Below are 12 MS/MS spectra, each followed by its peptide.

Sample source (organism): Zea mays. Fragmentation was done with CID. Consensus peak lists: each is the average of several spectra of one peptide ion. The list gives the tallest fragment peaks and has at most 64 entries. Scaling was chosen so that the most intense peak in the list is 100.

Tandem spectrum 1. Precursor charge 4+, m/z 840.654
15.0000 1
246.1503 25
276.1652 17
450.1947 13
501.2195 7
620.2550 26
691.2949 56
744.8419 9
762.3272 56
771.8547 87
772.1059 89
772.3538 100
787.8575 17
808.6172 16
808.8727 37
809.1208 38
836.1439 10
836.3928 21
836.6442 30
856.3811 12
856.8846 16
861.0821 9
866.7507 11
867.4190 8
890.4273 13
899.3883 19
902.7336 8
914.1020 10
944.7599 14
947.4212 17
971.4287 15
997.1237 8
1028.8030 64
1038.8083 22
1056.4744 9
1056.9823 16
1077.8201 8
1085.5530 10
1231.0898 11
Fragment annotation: 246.1503 is y2; 276.1652 is b2; 450.1947 is y9++; 620.2550 is y6; 691.2949 is y7; 762.3272 is y8; 771.8547 is y29++++; 772.1059 is y29++++ isotope; 772.3538 is y29++++ 2nd isotope; 787.8575 is y15++; 808.6172 is y30++++; 808.8727 is y30++++ isotope; 809.1208 is y30++++ 2nd isotope; 836.1439 is parent-H2O++++; 836.3928 is parent-NH3++++; 836.6442 is parent-NH3++++ isotope; 856.3811 is y16++; 856.8846 is y16++ isotope; 866.7507 is b23+++; 890.4273 is b24+++; 899.3883 is y9; 914.1020 is b25+++; 971.4287 is y18++; 1028.8030 is y29+++; 1038.8083 is b29+++; 1056.4744 is y20++; 1056.9823 is y20++ isotope; 1077.8201 is y30+++; 1085.5530 is b10; 1231.0898 is b22++
Proposed sequence: KFPGVQVEEAYGLTEHSC[Carbamidomethyl]ITLTHAASGDDAR (highly likely)
Mods: carbamidomethylation on C18
Elemental formula: C144H223N41O50S
Calculated monoisotopic mass: 3358.5888 Da

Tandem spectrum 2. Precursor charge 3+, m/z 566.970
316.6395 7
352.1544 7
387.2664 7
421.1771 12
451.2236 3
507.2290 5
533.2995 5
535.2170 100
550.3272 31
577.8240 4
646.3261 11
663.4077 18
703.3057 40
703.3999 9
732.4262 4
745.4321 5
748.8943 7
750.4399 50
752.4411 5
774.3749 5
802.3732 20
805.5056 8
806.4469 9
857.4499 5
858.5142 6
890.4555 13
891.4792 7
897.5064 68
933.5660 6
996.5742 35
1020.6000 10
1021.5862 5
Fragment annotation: 316.6395 is b6++; 352.1544 is b7++; 387.2664 is y3; 421.1771 is b4; 451.2236 is internal PANPA; 507.2290 is a5; 533.2995 is y4-NH3; 535.2170 is b5; 550.3272 is y4; 663.4077 is y5; 703.3057 is b7; 732.4262 is y6-H2O; 750.4399 is y6; 774.3749 is a8; 802.3732 is b8; 897.5064 is y7; 996.5742 is y8
Proposed sequence: HDPANPAVFSIYLVR (almost certain)
Mods: none
Elemental formula: C79H119N21O21
Calculated monoisotopic mass: 1697.8889 Da

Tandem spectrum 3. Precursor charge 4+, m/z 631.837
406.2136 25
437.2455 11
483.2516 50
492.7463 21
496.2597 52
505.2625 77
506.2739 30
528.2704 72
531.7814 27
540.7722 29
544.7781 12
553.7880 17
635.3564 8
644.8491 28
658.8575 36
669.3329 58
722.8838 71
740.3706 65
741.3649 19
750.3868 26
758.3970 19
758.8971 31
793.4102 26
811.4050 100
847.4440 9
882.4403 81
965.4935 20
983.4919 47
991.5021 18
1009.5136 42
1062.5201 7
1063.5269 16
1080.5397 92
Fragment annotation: 406.2136 is b7++; 496.2597 is b9-H2O++; 505.2625 is b9++; 528.2704 is b4; 540.7722 is y11++; 544.7781 is b10-H2O++; 553.7880 is b10++; 658.8575 is b12++; 669.3329 is y6; 722.8838 is b13++; 740.3706 is y7; 741.3649 is y7 isotope; 758.3970 is y15++; 758.8971 is y15++ isotope; 793.4102 is b7-H2O; 882.4403 is y9; 983.4919 is y10; 991.5021 is b9-H2O; 1009.5136 is b9; 1062.5201 is y11-H2O; 1080.5397 is y11
Proposed sequence: HRPHPVSPTPPLQPTAAASAQHAR (highly likely)
Mods: none
Elemental formula: C110H174N38O31
Calculated monoisotopic mass: 2523.3207 Da

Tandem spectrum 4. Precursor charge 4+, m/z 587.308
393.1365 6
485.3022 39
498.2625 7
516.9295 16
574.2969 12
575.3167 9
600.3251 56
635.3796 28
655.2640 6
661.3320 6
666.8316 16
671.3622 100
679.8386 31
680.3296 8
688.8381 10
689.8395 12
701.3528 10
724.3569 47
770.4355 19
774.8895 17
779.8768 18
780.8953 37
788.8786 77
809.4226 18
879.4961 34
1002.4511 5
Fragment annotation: 485.3022 is y5; 575.3167 is b5; 600.3251 is y6; 671.3622 is y7; 679.8386 is b12-H2O++; 680.3296 is b12-NH3++; 688.8381 is b12++; 724.3569 is b13++; 770.4355 is y8; 779.8768 is b14-H2O++; 788.8786 is b14++; 809.4226 is b7
Proposed sequence: HPNILSFLHSTEAEVADGPAIK (highly likely)
Mods: none
Elemental formula: C105H164N28O33
Calculated monoisotopic mass: 2345.2016 Da

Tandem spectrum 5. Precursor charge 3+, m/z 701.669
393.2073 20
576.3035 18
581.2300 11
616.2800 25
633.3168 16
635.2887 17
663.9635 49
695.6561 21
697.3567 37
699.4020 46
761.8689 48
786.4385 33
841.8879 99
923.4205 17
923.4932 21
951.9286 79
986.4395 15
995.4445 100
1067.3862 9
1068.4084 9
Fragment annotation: 576.3035 is y10++; 581.2300 is b5; 633.3168 is y11++; 663.9635 is y17+++; 695.6561 is parent-H2O+++; 697.3567 is y12++; 699.4020 is y6; 761.8689 is y13++; 786.4385 is y7; 841.8879 is y14++; 923.4205 is y15++; 923.4932 is y8; 951.9286 is y16++; 986.4395 is y17-H2O++; 995.4445 is y17++; 1067.3862 is b9
Proposed sequence: ISGYC[Carbamidomethyl]EQNDIHSPQVTVR (almost certain)
Mods: carbamidomethylation on C5
Elemental formula: C88H139N27O31S
Calculated monoisotopic mass: 2101.9851 Da

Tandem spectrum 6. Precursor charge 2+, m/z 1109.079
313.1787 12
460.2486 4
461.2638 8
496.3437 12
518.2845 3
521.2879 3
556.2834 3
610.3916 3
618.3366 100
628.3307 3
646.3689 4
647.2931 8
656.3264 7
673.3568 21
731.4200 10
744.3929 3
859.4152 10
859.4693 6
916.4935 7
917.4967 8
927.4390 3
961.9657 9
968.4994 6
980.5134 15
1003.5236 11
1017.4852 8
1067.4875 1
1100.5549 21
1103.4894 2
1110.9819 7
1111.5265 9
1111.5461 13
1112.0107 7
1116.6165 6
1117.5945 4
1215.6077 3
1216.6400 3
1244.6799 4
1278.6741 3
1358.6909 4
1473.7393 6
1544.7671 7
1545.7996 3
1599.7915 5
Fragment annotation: 313.1787 is b3; 460.2486 is b4; 521.2879 is y5; 556.2834 is b5-H2O; 618.3366 is y6; 656.3264 is b6-NH3; 673.3568 is b6; 731.4200 is y7; 744.3929 is b7; 859.4152 is b8; 859.4693 is y8; 916.4935 is y9; 917.4967 is y9 isotope; 1003.5236 is y10; 1100.5549 is parent-NH3++; 1116.6165 is y11; 1244.6799 is y12; 1473.7393 is y14; 1544.7671 is y15; 1599.7915 is b15
Proposed sequence: LAQFNVADNQLSGQIPSSLSK (almost certain)
Mods: none
Elemental formula: C96H157N27O33
Calculated monoisotopic mass: 2216.1437 Da

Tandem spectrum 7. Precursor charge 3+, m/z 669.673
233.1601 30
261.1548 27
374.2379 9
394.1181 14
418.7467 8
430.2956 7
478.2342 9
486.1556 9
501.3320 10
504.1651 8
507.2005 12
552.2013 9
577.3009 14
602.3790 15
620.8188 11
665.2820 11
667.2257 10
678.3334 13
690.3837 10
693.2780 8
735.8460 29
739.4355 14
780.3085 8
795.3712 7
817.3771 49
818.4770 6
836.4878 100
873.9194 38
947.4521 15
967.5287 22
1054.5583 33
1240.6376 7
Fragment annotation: 233.1601 is a2; 261.1548 is b2; 374.2379 is b3; 394.1181 is internal YDD; 418.7467 is y8++; 430.2956 is y4; 478.2342 is internal PHTAA; 501.3320 is y5; 504.1651 is internal DDWS; 507.2005 is internal LYDD; 577.3009 is internal PHTAAV; 602.3790 is y6; 620.8188 is y11++; 678.3334 is y12++; 735.8460 is y13++; 739.4355 is y7; 817.3771 is y14++; 818.4770 is y8-H2O; 836.4878 is y8; 873.9194 is y15++; 947.4521 is y16++; 967.5287 is y9; 1054.5583 is y10; 1240.6376 is y11
Proposed sequence: IFLYDDWSMPHTAAVLK (almost certain)
Mods: none
Elemental formula: C95H139N21O25S
Calculated monoisotopic mass: 2005.9972 Da
Organism: Zea mays

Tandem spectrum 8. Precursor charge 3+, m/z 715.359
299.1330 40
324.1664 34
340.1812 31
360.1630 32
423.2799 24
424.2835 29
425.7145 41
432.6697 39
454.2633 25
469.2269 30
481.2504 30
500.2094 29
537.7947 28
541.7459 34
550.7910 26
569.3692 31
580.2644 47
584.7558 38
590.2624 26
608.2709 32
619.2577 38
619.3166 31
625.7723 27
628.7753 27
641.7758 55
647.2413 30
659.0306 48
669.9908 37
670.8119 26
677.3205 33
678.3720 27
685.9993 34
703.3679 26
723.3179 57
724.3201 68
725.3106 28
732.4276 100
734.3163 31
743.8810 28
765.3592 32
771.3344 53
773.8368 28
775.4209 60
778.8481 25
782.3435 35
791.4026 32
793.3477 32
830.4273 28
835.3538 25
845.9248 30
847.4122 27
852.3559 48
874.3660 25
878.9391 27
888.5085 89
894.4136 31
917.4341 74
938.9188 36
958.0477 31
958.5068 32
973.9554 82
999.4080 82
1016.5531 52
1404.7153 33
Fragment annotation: 500.2094 is y8++; 628.7753 is y10++; 723.3179 is y6; 775.4209 is b7; 835.3538 is y7-NH3; 852.3559 is y7; 888.5085 is b8; 999.4080 is y8; 1404.7153 is b12-NH3
Proposed sequence: IPPQPIEIWAFEGSPFC[Carbamidomethyl]R (highly likely)
Mods: carbamidomethylation on C17
Elemental formula: C101H146N24O26S
Calculated monoisotopic mass: 2143.0561 Da

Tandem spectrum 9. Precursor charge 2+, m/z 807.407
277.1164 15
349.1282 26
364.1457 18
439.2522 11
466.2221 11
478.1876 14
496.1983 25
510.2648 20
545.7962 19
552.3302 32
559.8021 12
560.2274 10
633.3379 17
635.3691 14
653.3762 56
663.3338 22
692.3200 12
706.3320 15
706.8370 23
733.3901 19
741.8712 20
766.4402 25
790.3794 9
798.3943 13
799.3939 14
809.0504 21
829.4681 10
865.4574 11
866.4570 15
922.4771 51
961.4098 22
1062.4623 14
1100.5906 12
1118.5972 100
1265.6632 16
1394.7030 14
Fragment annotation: 277.1164 is internal FE; 349.1282 is y3; 364.1457 is internal FES; 439.2522 is internal PVLE; 466.2221 is internal PDGPV; 478.1876 is y4-H2O; 496.1983 is y4; 552.3302 is b5; 635.3691 is b6-H2O; 653.3762 is b6; 692.3200 is y6; 798.3943 is parent-H2O++; 865.4574 is b8; 922.4771 is b9; 961.4098 is y9; 1062.4623 is y10; 1100.5906 is b11-H2O; 1118.5972 is b11; 1265.6632 is b12; 1394.7030 is b13
Proposed sequence: IPVLETPDGPVFESN (almost certain)
Mods: none
Elemental formula: C73H112N16O25
Calculated monoisotopic mass: 1612.7985 Da

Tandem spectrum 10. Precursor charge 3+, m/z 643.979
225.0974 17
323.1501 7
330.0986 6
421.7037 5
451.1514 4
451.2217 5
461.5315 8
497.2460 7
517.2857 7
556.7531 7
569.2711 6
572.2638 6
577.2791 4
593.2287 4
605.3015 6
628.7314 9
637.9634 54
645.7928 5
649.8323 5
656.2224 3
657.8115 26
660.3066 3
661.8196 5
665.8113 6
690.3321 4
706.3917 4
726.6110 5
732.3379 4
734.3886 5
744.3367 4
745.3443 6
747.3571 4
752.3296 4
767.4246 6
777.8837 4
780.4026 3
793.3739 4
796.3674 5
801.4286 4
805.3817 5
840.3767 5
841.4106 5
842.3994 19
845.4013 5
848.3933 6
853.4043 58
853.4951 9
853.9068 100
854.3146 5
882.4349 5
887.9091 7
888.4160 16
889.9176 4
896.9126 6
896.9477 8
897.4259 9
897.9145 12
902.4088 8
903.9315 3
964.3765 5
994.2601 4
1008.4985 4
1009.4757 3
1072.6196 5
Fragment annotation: 225.0974 is b2; 451.2217 is b4-H2O; 569.2711 is y13+++; 572.2638 is y8-NH3++; 637.9634 is parent-H2O+++; 657.8115 is b11++; 744.3367 is y5; 752.3296 is b7-H2O; 796.3674 is y12-NH3++; 841.4106 is y6; 853.4043 is y13++; 853.9068 is y13++ isotope; 887.9091 is y14-H2O++; 888.4160 is y14-NH3++; 896.9477 is y14++
Proposed sequence: HSPFFPGYRPQFYMR (highly likely)
Mods: none
Elemental formula: C93H124N24O20S
Calculated monoisotopic mass: 1928.9144 Da

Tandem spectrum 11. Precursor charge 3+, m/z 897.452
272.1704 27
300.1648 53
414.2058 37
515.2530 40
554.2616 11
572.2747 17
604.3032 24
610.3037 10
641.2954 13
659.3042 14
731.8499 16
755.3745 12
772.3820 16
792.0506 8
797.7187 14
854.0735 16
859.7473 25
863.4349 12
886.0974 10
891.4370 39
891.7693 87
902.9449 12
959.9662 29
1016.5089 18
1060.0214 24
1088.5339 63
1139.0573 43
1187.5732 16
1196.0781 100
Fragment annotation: 272.1704 is a2; 300.1648 is b2; 414.2058 is b3; 515.2530 is b4; 554.2616 is b5-H2O; 572.2747 is b5; 604.3032 is y5; 610.3037 is y10++; 641.2954 is b6-H2O; 659.3042 is b6; 731.8499 is y12++; 772.3820 is b7; 797.7187 is y21+++; 859.7473 is y22+++; 863.4349 is y7; 891.4370 is parent-H2O+++; 891.7693 is parent-NH3+++; 902.9449 is y15++; 959.9662 is y16++; 1016.5089 is y17++; 1060.0214 is y18++; 1088.5339 is y19++; 1139.0573 is y20++; 1187.5732 is y21-NH3++; 1196.0781 is y21++
Proposed sequence: IWNTGSINTQIGWLQDMKPSLC[Carbamidomethyl]K (almost certain)
Mods: carbamidomethylation on C22
Elemental formula: C119H188N32O35S2
Calculated monoisotopic mass: 2689.3356 Da

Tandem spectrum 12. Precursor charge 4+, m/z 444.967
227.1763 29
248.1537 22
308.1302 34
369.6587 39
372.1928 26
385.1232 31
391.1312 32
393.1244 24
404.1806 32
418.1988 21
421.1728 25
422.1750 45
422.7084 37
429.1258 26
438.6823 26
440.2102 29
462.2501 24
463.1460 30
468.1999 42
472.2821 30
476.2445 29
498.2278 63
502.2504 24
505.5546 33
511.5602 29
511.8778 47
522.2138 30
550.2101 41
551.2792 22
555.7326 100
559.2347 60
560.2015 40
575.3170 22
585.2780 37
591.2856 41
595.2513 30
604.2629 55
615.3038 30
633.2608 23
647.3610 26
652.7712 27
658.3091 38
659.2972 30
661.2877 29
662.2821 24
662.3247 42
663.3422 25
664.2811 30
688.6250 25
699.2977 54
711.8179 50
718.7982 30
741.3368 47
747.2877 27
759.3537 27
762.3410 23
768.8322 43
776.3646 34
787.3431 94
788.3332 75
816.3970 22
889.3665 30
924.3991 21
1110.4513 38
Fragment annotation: 227.1763 is b2; 385.1232 is internal HC[Carbamidomethyl]S; 404.1806 is y3-H2O; 421.1728 is internal PDAH; 422.1750 is y3; 498.2278 is y8++; 551.2792 is b10-H2O++; 555.7326 is y9++; 559.2347 is y4; 595.2513 is y10-H2O++; 604.2629 is y10++; 652.7712 is y11-NH3++; 658.3091 is y5; 661.2877 is y11++; 711.8179 is y12++; 787.3431 is y6; 788.3332 is y6 isotope; 924.3991 is y7; 1110.4513 is y9
Proposed sequence: ILQTNPDAHEVHC[Carbamidomethyl]SR (almost certain)
Mods: carbamidomethylation on C13
Elemental formula: C73H117N25O25S
Calculated monoisotopic mass: 1775.8373 Da